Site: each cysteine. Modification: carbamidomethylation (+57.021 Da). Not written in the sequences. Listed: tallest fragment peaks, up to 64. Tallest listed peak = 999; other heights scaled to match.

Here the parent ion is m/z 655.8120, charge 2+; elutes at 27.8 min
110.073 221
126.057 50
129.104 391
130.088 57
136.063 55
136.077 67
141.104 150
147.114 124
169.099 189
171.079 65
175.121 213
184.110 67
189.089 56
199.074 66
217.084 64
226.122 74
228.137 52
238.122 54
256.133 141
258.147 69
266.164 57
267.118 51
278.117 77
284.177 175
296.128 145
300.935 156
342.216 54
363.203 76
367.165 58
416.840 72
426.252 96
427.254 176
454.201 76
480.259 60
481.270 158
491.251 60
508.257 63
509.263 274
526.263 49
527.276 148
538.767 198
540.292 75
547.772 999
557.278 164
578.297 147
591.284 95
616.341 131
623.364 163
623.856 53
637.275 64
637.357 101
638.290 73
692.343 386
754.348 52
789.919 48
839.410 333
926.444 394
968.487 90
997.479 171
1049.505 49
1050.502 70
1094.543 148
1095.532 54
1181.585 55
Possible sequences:
1. ESPASFNSQTSR, probability 0.99
Modifications: none; Precursor mass error: +14.9 ppm; Share of listed intensity explained: 49%; Cleavages seen: 9 of 11; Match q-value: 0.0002; Protein match: Nitroreductase family protein (RAK27_17615, A0AAW9JVB8); Protein positions: 39-50; Organism: Carnobacterium maltaromaticum; Order not shown by the fragments: S8-Q9, T10-S11
Ion assignments: int PA-CO at 141.104, int PA at 169.099, y1 at 175.121, a2 at 189.089, b2-H2O at 199.074, b2 at 217.084, int SPA-H2O at 238.122, int SPA at 256.133, b3-H2O at 296.128, y3 at 363.203, b4-H2O at 367.165, b5-H2O at 454.201, y10-H2O^2 at 538.767, y10^2 at 547.772, y5 at 578.297, y11^2 at 591.284, y6 at 692.343, y7 at 839.410, y8 at 926.444, y9 at 997.479, y10 at 1094.543

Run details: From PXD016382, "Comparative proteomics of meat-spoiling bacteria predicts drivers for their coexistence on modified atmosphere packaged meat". Sample conditions: material: bacterial cells; medium: meat simulation medium; time: exponential growth phase. Proteolytic enzyme: trypsin. Spectra were acquired by HCD fragmentation; the instrument was Q Exactive HF-X.